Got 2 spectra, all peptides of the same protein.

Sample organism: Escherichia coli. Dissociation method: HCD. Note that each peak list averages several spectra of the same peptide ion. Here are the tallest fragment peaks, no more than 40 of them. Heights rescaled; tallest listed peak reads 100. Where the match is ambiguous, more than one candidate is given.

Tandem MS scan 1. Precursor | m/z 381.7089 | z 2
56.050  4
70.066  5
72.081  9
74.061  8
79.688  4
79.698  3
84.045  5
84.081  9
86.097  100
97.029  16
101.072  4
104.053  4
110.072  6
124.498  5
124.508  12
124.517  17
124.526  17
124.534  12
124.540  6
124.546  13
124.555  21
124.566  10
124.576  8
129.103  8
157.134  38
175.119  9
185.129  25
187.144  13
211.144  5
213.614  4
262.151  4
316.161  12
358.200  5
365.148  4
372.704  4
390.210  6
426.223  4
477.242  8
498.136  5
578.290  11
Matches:
  LATSQSR | 99%
Fragment ions: 74.061 immonium T | 84.045 immonium Q-NH3 | 86.097 immonium L/I | 101.072 immonium Q | 157.134 a2 | 175.119 y1 | 185.129 b2 | 262.151 y2 | 316.161 y6-H2O^2 | 372.704 prec-H2O^2 | 390.210 y3 | 477.242 y4 | 578.290 y5

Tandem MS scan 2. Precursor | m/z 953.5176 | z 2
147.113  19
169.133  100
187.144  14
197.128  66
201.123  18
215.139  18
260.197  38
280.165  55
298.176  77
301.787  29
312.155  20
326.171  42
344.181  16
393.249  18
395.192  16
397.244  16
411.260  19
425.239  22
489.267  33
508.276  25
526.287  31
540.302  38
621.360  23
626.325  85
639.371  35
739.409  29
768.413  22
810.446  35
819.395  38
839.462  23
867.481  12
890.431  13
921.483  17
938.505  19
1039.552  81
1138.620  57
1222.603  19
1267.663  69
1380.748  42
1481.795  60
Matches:
  LDPVTLEVTQAIHNDLK | 99%
Fragment ions: 147.113 y1 | 169.133 internal PV-CO | 187.144 internal TL-CO | 197.128 internal PV | 201.123 a2 | 215.139 internal TL | 260.197 y2 | 298.176 a3 | 312.155 internal DPV | 326.171 b3 | 344.181 internal TLE | 397.244 a4 | 411.260 internal PVTL | 425.239 b4 | 489.267 y4 | 508.276 b5-H2O | 526.287 b5 | 540.302 internal PVTLE | 621.360 b6-H2O | 626.325 y5 | 639.371 b6 | 739.409 y6 | 768.413 b7 | 810.446 y7 | 839.462 y15^2 | 867.481 b8 | 921.483 y8-NH3 | 938.505 y8 | 1039.552 y9 | 1138.620 y10 | 1267.663 y11 | 1380.748 y12 | 1481.795 y13

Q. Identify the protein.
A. Uncharacterized protein YncE (yncE, P76116).

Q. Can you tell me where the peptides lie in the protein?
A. LATSQSR (57-63), LDPVTLEVTQAIHNDLK (74-90).

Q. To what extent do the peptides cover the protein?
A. Coverage by residue: 24 of 353 (7%).